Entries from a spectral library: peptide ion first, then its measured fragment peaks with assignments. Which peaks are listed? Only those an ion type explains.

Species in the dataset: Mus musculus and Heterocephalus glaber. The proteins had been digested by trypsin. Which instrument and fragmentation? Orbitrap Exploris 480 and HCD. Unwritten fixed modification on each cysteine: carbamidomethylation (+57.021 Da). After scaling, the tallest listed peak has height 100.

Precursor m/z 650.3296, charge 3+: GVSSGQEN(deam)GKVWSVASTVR
    129.102	100 a2
    147.078	5 internal-SS-CO
    157.061	6 internal-SS-H2O
    157.097	34 b2
    159.092	12 imm. W
    175.073	4 internal-SS
    175.119	13 y1
    186.088	8 internal-GQ
    186.124	6 internal-GK
    187.109	4 internal-VS
    226.118	7 b3-H2O
    244.131	8 b3
    301.151	7 internal-N(deam)GK
    462.268	16 y4
    533.303	49 y5
    566.829	5 y10++
    595.333	12 y11++
    632.377	23 y6
    652.850	12 y12++
    708.366	7 y13-H2O++
    708.863	8 y13-NH3++
    717.375	10 y13++
    717.871	10 y13++ isotope
    719.404	52 y7
    772.896	12 y14-NH3++
    801.392	7 y15-NH3++
    809.916	18 y15++
    853.427	9 y16++
    853.933	16 y16++ isotope
    887.465	6 y8-H2O
    887.944	9 b18++
    888.440	13 b18++ isotope
    896.950	29 y17++
    905.484	63 y8
    1004.558	30 y9
    1189.668	14 y11
    1304.693	13 y12
Estimated confidence: 99%